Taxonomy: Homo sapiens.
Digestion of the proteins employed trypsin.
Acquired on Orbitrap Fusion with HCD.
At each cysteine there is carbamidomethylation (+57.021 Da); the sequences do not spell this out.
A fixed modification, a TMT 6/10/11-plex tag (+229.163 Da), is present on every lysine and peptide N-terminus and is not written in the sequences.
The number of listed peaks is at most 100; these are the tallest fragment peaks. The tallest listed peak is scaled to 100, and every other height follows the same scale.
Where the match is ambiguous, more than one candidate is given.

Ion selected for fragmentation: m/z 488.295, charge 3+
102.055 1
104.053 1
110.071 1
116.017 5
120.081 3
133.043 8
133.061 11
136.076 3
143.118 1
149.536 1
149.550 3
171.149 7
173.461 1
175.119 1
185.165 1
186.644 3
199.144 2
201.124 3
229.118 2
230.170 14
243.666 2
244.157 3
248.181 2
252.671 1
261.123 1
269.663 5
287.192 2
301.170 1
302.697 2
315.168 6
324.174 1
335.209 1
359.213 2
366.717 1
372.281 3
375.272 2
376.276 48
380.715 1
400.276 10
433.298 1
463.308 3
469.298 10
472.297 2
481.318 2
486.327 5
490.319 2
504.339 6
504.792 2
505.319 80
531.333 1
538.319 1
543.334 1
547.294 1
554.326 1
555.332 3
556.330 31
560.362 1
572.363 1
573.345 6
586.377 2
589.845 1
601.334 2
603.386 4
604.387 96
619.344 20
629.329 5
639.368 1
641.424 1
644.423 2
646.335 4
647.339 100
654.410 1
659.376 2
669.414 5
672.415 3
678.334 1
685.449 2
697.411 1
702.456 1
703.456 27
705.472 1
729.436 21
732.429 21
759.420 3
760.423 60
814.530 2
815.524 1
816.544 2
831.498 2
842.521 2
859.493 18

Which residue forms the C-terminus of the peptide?
K = lysine.

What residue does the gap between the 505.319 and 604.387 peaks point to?
Delta = 99.068; match: valine (V) (residue mass 99.068).

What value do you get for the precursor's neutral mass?
It comes to 1461.863 Da, via (m/z − 1.00728) × 3.

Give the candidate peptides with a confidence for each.
GISCIVVEK
How sure: 99%

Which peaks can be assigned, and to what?
376.276 [y1+] | 505.319 [y2+] | 604.387 [y3+] | 302.697 [y3++] | 703.456 [y4+] | 816.544 [y5+] | 287.192 [b1+] | 400.276 [b2+] | 647.339 [b4+] | 760.423 [b5+] | 859.493 [b6+] | 244.157 [y2-H2O++] | 586.377 [y3-H2O+] | 685.449 [y4-H2O+] | 469.298 [b3-H2O+] | 629.329 [b4-H2O+] | 372.281 [a2+] | 619.344 [a4+] | 732.429 [a5+] | 831.498 [a6+] | 171.149 [VV-CO internal] | 199.144 [VV internal] | 201.124 [IS internal] | 229.118 [VE internal] | 102.055 [imm E] | 133.043 [imm C(cam)] | 230.170 [tag ion]

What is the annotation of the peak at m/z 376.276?
The signal at m/z 376.276 is annotated y1+: the last residue (K), charge 1+.

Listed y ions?
y1, y2, y3, y4 and y5.

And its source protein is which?
Isobutyryl-CoA dehydrogenase, mitochondrial (ACAD8, Q9UKU7), residues 214 to 222.